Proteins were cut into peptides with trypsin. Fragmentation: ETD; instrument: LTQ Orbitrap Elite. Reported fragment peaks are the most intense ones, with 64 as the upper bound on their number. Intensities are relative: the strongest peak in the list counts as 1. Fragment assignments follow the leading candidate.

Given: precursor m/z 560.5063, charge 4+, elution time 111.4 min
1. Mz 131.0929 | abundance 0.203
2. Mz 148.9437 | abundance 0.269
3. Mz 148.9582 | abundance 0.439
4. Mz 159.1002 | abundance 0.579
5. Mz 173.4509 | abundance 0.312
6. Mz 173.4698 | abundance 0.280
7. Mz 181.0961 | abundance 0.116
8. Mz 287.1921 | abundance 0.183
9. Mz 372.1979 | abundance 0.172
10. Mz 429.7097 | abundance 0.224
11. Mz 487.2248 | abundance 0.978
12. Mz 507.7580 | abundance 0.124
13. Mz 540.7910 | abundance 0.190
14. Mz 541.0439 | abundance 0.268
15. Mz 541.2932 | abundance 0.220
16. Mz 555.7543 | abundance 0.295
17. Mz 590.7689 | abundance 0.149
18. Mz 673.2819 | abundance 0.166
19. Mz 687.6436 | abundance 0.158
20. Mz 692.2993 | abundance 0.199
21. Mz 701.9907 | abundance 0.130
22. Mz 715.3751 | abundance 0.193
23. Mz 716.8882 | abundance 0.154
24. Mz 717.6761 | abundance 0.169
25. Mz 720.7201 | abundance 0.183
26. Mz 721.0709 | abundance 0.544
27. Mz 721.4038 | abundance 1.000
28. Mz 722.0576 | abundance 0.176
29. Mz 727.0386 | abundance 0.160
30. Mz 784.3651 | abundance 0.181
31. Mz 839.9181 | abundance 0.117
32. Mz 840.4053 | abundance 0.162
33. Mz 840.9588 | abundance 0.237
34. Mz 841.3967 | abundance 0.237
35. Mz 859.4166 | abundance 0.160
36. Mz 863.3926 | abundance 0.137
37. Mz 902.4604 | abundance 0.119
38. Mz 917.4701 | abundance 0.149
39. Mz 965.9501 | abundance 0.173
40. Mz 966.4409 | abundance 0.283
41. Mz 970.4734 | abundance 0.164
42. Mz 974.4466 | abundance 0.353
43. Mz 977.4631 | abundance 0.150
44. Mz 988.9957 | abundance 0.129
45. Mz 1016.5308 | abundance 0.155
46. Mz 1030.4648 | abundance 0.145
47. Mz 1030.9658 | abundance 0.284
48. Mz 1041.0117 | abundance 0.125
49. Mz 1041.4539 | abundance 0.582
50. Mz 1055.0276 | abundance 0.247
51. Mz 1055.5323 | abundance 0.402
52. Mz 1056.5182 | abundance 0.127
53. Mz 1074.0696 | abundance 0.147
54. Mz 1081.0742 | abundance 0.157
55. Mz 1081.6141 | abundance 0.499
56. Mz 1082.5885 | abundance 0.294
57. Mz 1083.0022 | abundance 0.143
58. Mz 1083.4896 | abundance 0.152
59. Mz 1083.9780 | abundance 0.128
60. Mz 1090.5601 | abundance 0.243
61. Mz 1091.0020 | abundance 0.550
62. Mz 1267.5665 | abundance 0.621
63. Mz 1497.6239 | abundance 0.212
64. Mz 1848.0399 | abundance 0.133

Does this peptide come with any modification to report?
The answer is yes: carbamidomethylation on C9.

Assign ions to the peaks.
159.1002	z1+
372.1979	z6++
429.7097	z7++
487.2248	z8++
555.7543	z9++
784.3651	z13++
965.9501	z16++
1030.4648	z17++
181.0961	c1+
673.2819	c5+
970.4734	c8+
1267.5665	c10+
1497.6239	c12+
1041.4539	c17++
859.4166	z7+H+
974.4466	z8+H+
1030.9658	z17++ isotope

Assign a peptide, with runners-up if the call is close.
YEFTDALLC[Carbamidomethyl]HDDELEGRR
Match confidence: near certain, 99%

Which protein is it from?
Prolyl 3-hydroxylase OGFOD1 (Ogfod1, Q3U0K8), residues 146 to 163.

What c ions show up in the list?
c1, c5, c8, c10, c12 and c17.

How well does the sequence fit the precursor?
The error is -2.3 ppm, given a calculated m/z of 560.5076.